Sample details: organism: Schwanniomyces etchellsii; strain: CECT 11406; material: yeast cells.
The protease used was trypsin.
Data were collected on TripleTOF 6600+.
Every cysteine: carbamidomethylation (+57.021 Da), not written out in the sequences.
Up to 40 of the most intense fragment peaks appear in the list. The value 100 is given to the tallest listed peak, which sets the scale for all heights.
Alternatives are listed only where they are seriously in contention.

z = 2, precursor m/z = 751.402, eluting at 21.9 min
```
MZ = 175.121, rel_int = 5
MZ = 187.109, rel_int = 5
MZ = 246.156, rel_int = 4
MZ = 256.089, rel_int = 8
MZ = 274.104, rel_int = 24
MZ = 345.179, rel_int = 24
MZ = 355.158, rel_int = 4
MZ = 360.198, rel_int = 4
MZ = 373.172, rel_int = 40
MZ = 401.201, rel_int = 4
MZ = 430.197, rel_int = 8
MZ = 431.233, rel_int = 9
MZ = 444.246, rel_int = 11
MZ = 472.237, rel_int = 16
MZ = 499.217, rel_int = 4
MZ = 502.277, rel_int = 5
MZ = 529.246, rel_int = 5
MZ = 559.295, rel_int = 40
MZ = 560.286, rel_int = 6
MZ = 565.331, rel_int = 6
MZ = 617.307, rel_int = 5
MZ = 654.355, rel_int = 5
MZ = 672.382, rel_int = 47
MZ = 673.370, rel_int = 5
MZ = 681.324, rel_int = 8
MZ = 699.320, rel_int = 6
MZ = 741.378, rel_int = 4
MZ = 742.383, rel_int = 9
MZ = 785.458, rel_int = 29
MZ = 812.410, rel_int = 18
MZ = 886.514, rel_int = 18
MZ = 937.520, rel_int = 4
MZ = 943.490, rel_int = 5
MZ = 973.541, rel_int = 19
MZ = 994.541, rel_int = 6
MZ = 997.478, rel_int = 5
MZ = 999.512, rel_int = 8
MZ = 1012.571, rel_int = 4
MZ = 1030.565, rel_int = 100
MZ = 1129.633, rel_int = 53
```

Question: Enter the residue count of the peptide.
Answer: It has 16 residues.

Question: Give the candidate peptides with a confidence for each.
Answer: {"ASDVVGSTLLGAANAR": "very strong"}

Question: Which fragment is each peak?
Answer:
  1030.565 y11
  1129.633 y12
  672.382 y7
  559.295 y6
  373.172 b4
  785.458 y8
  274.104 b3
  345.179 a4
  973.541 y10
  886.514 y9
  812.410 b9-H2O
  472.237 b5
  444.246 a5
  431.233 y4
  742.383 parent-H2O 2+
  256.089 b3-H2O
  699.320 b8-H2O
  565.331 y12 2+
  175.121 y1
  502.277 y5
  1012.571 y11-H2O
  246.156 y2
  355.158 b4-H2O
  360.198 y3
  401.201 SDVV internal

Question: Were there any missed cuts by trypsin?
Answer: Zero missed sites.

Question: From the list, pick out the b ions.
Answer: b3, b4 and b5.